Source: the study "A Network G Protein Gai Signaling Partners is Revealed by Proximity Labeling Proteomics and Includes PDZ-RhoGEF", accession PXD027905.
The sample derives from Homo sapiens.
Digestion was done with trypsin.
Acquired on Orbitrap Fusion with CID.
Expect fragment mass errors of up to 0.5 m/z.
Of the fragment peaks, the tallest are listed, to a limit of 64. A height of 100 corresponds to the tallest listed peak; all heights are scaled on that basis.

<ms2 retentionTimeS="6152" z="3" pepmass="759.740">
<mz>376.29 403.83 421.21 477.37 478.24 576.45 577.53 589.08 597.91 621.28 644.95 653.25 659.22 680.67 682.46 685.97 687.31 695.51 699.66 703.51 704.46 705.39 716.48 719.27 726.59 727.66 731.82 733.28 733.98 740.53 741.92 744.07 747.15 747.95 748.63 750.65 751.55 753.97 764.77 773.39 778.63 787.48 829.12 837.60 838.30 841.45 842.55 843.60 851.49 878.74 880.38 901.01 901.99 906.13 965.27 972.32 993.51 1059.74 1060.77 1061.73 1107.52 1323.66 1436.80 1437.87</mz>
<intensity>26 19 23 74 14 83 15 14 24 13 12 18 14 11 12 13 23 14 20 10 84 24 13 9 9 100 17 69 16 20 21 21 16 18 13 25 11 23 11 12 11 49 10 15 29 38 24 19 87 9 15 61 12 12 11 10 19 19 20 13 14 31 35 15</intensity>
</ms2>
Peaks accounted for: 376.29: y1 | 477.37: y2 | 576.45: y3 | 704.46: y4 | 841.45: y5 | 699.66: y10(2+) | 733.28: b4 | 880.38: b5 | 993.51: b6 | 1107.52: b7 | 597.91: b8(2+) | 1323.66: b9 | 1436.80: b10 | 787.48: b11(2+) | 851.49: b12(2+) | 901.01: b13(2+) | 778.63: b11-H2O(2+) | 753.97: prec-H2O(3+) | 478.24: y2 iso1 | 577.53: y3 iso1 | 842.55: y5 iso1 | 1437.87: b10 iso1
Top hit: [TMT6plex]-TQNC[Carbamidomethyl]FLNSEIHQVTK[TMT6plex] (0.99)
Modified residues: a TMT 6/10/11-plex tag on the N-terminus, carbamidomethylation on C4 and a TMT 6/10/11-plex tag on K15 | Formula: C93[13C]8H163N25[15N]2O30S | Intensity explained: 53% | Cleavages seen: 11 of 14 | Source protein: TBC1 domain family member 2A (TBC1D2, Q9BYX2) | Protein positions: 466-480 | Species: Homo sapiens | Residues the ladder does not order: T1-C4